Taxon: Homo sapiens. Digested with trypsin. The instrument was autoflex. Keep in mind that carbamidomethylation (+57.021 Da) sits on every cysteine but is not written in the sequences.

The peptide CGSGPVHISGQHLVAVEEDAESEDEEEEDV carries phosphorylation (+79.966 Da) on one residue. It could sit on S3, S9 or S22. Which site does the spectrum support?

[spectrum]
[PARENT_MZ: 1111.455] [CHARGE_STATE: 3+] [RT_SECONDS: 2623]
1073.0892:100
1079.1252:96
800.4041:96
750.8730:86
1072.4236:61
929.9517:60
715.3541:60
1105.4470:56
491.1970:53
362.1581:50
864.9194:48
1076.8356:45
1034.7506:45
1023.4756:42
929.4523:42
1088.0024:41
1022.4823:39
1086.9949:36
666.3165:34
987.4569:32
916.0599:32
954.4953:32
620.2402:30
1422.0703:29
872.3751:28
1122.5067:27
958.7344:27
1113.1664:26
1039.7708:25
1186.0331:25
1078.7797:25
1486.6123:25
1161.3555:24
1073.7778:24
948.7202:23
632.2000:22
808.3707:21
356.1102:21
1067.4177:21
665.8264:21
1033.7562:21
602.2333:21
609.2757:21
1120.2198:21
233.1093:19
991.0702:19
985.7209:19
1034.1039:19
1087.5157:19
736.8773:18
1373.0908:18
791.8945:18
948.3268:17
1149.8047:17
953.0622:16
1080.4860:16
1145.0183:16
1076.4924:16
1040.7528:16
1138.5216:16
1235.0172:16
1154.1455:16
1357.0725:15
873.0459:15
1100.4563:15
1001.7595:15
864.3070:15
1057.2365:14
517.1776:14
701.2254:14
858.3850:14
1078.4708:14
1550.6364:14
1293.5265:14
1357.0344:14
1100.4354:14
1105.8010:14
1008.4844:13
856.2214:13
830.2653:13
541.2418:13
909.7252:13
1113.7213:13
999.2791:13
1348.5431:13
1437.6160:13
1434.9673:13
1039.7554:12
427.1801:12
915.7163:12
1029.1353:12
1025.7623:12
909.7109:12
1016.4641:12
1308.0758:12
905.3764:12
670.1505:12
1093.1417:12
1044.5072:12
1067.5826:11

Putting the modification on S22 matches b_14^2 at 715.3541, b_15^2 at 750.8730 and b_16^2 at 800.4041; putting it on S9 does not. The modification must be on S22, not on S3, to fit b_14^2 at 715.3541, b_15^2 at 750.8730 and b_16^2 at 800.4041. The residue carrying it is S22: CGSGPVHISGQHLVAVEEDAES[Phospho]EDEEEEDV.

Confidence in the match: confident
Annotated peaks: 233.1093 y_2 | 362.1581 y_3 | 491.1970 y_4 | 517.1776 int(EEEE) | 602.2333 y_5-H2O | 609.2757 b_12^2 | 620.2402 y_5 | 665.8264 b_13^2 | 715.3541 b_14^2 | 750.8730 b_15^2 | 791.8945 b_16-NH3^2 | 800.4041 b_16^2 | 808.3707 b_8 | 864.3070 y_7 | 864.9194 b_17^2 | 929.4523 b_18^2 | 929.9517 b_18^2 M+1 | 1022.4823 b_20^2 | 1078.4708 b_21-NH3^2 | 1078.7797 prec-H3PO4^3 | 1080.4860 b_11 | 1086.9949 b_21^2 | 1105.4470 prec-H2O^3 | 1186.0331 b_23-H3PO4^2 | 1235.0172 b_23^2 | 1308.0758 b_25-H3PO4^2 | 1348.5431 b_25-NH3^2 | 1357.0725 b_25^2 | 1437.6160 y_25^2 | 1550.6364 b_28^2